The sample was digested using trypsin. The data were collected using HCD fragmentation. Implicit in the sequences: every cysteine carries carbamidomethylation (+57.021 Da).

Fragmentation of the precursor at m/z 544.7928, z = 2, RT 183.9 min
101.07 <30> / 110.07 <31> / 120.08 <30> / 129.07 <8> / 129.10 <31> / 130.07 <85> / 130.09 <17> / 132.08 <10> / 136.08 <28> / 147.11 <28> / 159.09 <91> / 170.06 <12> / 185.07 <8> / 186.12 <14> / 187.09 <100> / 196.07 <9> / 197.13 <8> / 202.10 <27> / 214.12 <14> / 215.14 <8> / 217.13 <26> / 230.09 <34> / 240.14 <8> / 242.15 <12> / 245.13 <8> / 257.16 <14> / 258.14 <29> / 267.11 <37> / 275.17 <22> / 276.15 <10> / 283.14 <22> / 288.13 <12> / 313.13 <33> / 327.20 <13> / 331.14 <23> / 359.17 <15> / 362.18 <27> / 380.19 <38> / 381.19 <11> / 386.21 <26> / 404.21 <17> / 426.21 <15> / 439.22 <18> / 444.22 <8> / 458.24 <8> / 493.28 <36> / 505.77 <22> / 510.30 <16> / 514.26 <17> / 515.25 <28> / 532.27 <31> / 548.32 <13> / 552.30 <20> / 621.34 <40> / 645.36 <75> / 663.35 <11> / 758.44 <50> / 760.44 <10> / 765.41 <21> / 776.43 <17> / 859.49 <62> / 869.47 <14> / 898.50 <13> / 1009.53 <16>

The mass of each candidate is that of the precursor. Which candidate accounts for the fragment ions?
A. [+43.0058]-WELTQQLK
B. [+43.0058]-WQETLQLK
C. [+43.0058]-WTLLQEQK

(C)

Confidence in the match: 99%
Matched peaks: imm. W 159.09; y5+ 645.36; y7+ 859.49; y6+ 758.44; b1+ 230.09; b2-H2O+ 313.13; y4+ 532.27; y1-H2O+ 129.10; imm. Q 101.07; y2-NH3+ 258.14; y1+ 147.11; y4-NH3+ 515.25; a1+ 202.10; y3-H2O+ 386.21; b2+ 331.14; y2+ 275.17; y4-H2O+ 514.26; y3+ 404.21; y1-NH3+ 130.09; b3-H2O+ 426.21; y2-H2O+ 257.16; b3+ 444.22